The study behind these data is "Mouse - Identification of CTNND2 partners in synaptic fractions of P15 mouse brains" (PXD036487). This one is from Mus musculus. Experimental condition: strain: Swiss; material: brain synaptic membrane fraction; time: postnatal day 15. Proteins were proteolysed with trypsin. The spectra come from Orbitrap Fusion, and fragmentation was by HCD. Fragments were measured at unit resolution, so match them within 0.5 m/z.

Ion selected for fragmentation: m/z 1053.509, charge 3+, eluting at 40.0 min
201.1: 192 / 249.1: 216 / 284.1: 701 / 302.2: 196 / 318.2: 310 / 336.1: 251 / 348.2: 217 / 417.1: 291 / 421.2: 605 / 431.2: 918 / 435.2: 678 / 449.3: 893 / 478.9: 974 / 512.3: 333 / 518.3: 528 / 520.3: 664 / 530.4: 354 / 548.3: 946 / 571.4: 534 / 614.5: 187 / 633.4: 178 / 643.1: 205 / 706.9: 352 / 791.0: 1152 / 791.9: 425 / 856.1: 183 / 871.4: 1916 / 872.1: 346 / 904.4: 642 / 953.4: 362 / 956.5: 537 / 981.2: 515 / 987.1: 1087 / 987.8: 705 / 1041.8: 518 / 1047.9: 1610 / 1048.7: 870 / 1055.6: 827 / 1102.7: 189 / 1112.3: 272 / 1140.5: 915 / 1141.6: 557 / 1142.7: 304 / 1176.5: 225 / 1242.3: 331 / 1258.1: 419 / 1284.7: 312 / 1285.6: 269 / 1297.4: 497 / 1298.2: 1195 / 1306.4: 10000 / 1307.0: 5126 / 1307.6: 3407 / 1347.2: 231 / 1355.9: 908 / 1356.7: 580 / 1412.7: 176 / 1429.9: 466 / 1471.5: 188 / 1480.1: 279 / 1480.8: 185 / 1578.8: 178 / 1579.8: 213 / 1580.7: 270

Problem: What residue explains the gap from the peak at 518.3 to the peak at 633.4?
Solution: The spacing comes out at 115.1. That corresponds to aspartate (D), residue mass 115.0.

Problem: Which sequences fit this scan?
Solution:
1. LSTFVPYQDRGGQEPAGAGSPSPPEDRNTK | 0.99

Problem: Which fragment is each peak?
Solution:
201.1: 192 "b_2" / 249.1: 216 "?" / 284.1: 701 "b_3-H2O" / 302.2: 196 "b_3" / 318.2: 310 "?" / 336.1: 251 "?" / 348.2: 217 "?" / 417.1: 291 "?" / 421.2: 605 "?" / 431.2: 918 "b_4-H2O" / 435.2: 678 "?" / 449.3: 893 "b_4" / 478.9: 974 "y_8++" / 512.3: 333 "?" / 518.3: 528 "y_4" / 520.3: 664 "a_5" / 530.4: 354 "b_5-H2O" / 548.3: 946 "b_5" / 571.4: 534 "?" / 614.5: 187 "?" / 633.4: 178 "y_5" / 643.1: 205 "?" / 706.9: 352 "y_14++" / 791.0: 1152 "y_16++" / 791.9: 425 "?" / 856.1: 183 "?" / 871.4: 1916 "y_25+++" / 872.1: 346 "?" / 904.4: 642 "?" / 953.4: 362 "?" / 956.5: 537 "y_8" / 981.2: 515 "?" / 987.1: 1087 "y_28+++" / 987.8: 705 "?" / 1041.8: 518 "?" / 1047.9: 1610 "p-H2O+++" / 1048.7: 870 "?" / 1055.6: 827 "?" / 1102.7: 189 "?" / 1112.3: 272 "y_22++" / 1140.5: 915 "y_10" / 1141.6: 557 "?" / 1142.7: 304 "?" / 1176.5: 225 "y_23++" / 1242.3: 331 "?" / 1258.1: 419 "?" / 1284.7: 312 "y_12" / 1285.6: 269 "y_12 isotope" / 1297.4: 497 "?" / 1298.2: 1195 "?" / 1306.4: 10000 "y_25++" / 1307.0: 5126 "?" / 1307.6: 3407 "?" / 1347.2: 231 "?" / 1355.9: 908 "y_26++" / 1356.7: 580 "?" / 1412.7: 176 "y_14" / 1429.9: 466 "?" / 1471.5: 188 "?" / 1480.1: 279 "?" / 1480.8: 185 "?" / 1578.8: 178 "b_14" / 1579.8: 213 "b_14 isotope" / 1580.7: 270 "y_16"

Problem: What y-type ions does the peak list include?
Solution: y4, y5, y8, y10, y12, y14, y16, y22, y23, y25, y26 and y28.

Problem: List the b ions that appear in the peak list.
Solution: b2, b3, b4, b5 and b14.

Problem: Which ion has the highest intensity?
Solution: For m/z 1306.4, the assignment is y_25++: the last 25 residues (PYQDRGGQEPAGAGSPSPPEDRNTK), charge 2+.

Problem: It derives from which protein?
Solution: Protocadherin 1 (Pcdh1, F7BJK1), residues 991 to 1020.